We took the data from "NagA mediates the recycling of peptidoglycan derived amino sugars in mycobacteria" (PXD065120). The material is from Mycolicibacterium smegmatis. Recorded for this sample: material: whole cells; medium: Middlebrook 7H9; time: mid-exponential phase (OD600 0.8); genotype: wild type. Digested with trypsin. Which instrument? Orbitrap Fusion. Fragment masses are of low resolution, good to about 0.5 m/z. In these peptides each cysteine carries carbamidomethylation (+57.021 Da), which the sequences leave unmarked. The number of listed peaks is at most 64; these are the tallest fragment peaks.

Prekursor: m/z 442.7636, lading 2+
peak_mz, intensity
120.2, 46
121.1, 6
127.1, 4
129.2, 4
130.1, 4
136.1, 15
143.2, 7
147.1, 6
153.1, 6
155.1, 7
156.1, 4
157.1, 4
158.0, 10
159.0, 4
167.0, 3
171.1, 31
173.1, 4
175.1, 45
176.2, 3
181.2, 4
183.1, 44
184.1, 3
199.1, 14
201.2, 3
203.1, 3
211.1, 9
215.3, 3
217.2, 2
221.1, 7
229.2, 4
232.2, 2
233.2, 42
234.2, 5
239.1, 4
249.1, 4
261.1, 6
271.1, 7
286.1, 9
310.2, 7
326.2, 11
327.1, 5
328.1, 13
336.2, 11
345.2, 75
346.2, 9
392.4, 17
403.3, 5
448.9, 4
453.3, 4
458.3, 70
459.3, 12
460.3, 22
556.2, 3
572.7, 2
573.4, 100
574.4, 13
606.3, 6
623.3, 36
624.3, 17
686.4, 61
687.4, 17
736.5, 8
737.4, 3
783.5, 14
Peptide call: TPIDLGLR (very high, 99%)
Modified residues: none
Chemical formula: C39H69N11O12
Error: -0.1 ppm
Explained intensity: 53%
Backbone bonds with an ion: 6 of 7
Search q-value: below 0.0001
Protein: Pyruvate dehydrogenase [ubiquinone] (poxB, A0QZB5)
Location: 300-307
Measured neutral mass: 883.513 Da
Residues whose order the peaks leave open: G6-L7
Matched peaks:
mz,ion
157.1,y_1-H2O
171.1,a_2
175.1,y_1
181.2,b_2-H2O
199.1,b_2
328.1,y_3-NH3
345.2,y_3
392.4,y_7++
458.3,y_4
459.3,y_4 iso1
573.4,y_5
574.4,y_5 iso1
686.4,y_6
687.4,y_6 iso1
783.5,y_7